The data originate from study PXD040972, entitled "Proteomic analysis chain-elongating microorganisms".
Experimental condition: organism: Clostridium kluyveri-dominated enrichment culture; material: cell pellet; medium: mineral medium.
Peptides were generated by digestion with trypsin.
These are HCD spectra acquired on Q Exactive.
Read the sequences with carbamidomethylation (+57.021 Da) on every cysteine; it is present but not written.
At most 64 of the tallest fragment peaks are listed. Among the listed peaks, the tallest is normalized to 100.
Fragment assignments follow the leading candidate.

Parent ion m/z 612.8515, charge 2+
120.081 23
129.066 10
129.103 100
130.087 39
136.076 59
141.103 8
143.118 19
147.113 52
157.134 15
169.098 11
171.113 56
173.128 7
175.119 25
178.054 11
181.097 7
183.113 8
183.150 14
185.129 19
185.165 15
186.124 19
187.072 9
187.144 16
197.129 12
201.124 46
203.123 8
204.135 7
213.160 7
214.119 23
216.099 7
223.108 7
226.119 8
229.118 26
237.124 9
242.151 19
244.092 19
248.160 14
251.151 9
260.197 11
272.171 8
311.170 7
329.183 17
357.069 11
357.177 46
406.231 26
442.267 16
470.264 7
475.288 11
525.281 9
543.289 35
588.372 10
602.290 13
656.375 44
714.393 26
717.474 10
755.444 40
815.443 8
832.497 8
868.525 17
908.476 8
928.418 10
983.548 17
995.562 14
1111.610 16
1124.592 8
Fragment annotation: 147.113 [y1] | 248.160 [y2] | 406.231 [y4] | 543.289 [y5] | 656.375 [y6] | 755.444 [y7] | 868.525 [y8] | 983.548 [y9] | 1111.610 [y11] | 171.113 [b2] | 242.151 [b3] | 357.177 [b4] | 470.264 [b5] | 129.103 [y1-H2O] | 130.087 [y1-NH3] | 525.281 [y5-H2O] | 143.118 [a2] | 329.183 [a4] | 442.267 [a5] | 244.092 [GAD internal]
Ranking: {"LGADIVLHSATK": "99%"}
Calculated mass: 1223.6874 Da
Mass error: +0.9 ppm
Explained intensity: 50%
Bonds covered: 10 of 11
Precursor neutral mass: 1223.688 Da